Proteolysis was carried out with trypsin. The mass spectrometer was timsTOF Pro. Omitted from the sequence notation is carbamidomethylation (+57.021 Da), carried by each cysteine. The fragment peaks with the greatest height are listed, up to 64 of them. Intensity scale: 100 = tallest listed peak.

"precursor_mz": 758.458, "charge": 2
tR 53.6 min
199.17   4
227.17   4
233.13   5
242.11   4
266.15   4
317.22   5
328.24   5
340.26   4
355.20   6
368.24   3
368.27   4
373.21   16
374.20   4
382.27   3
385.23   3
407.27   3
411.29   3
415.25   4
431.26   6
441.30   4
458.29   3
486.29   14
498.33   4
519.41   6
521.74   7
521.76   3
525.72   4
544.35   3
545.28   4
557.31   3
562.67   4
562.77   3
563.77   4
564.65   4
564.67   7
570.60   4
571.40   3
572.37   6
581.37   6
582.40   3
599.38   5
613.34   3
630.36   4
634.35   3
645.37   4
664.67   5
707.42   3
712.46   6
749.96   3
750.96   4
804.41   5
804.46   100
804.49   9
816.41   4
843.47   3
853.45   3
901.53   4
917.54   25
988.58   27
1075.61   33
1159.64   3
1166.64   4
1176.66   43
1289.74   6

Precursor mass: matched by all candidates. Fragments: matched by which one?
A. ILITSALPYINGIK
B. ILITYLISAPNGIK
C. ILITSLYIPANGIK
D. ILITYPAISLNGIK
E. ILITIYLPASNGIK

A, which is ILITSALPYINGIK. The number of matched b and y ions is 16 for A, 9 for B, 11 for C, 10 for D and 9 for E.

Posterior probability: 0.99
Interpreted peaks: b2 at 227.17, y3 at 317.22, b3 at 340.26, int. ITSA at 373.21, int. LITS at 415.25, y4 at 431.26, b4 at 441.30, y9-NH3++ at 486.29, y5 at 544.35, b6-H2O at 581.37, b6 at 599.38, y12++ at 645.37, y6 at 707.42, b7 at 712.46, prec-NH3++ at 749.96, y7 at 804.46, y8 at 917.54, y9 at 988.58, y10 at 1075.61, y11-NH3 at 1159.64, y11 at 1176.66, y12 at 1289.74